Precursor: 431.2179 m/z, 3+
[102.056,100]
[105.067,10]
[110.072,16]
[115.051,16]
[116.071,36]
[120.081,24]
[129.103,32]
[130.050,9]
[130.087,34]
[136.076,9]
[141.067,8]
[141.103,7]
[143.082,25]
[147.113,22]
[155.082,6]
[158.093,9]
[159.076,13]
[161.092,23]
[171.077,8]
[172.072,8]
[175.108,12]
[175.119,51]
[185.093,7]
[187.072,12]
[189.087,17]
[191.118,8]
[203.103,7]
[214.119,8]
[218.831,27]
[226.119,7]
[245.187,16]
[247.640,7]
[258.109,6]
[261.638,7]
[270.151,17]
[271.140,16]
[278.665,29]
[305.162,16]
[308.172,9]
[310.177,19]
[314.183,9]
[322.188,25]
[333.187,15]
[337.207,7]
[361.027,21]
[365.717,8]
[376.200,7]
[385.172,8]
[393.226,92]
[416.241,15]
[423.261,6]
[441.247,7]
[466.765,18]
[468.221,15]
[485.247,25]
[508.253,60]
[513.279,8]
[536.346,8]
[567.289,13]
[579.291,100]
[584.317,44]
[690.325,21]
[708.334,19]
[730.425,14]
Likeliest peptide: AK[GG]GNVEADAFR - 99%
Mods: a diglycine remnant of ubiquitin on K2
Monoisotopic mass: 1290.6317 Da
Precursor error: +0.2 ppm
Intensity explained: 55%
Backbone bonds with an ion: 8 of 10
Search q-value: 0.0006
From protein: F-box only protein 22 (FBXO22, Q8NEZ5)
Position in protein: 336-346
Taxon: Homo sapiens
Observed mass: 1290.632 Da
Matched peaks:
immonium E	102.06
immonium F	120.08
y1-NH3	158.09
int(AD-CO)	159.08
int(GN)	172.07
y1	175.12
int(AD)	187.07
int(NV)	214.12
int(ADA)	258.11
int(GNV)	271.14
y2-NH3	305.16
b2	314.18
y2	322.19
y3-NH3	376.20
y3	393.23
b4-NH3	468.22
b4	485.25
y4	508.25
int(K[GG]GNV)	513.28
b5-NH3	567.29
y5	579.29
b5	584.32
y6-H2O	690.33
y6	708.33

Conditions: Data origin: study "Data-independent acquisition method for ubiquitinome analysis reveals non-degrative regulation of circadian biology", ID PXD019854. Sample species: Homo sapiens. Sample conditions: strain: U2OS; material: cells; treatment: MG132 (proteasome inhibitor); dose: 10 µM; time: 4 h; medium: DMEM with 10% fetal bovine serum; extract: diGly (K-ε-GG) antibody enrichment; fraction: pool P1. The protease here was trypsin. Setup: Q Exactive, HCD.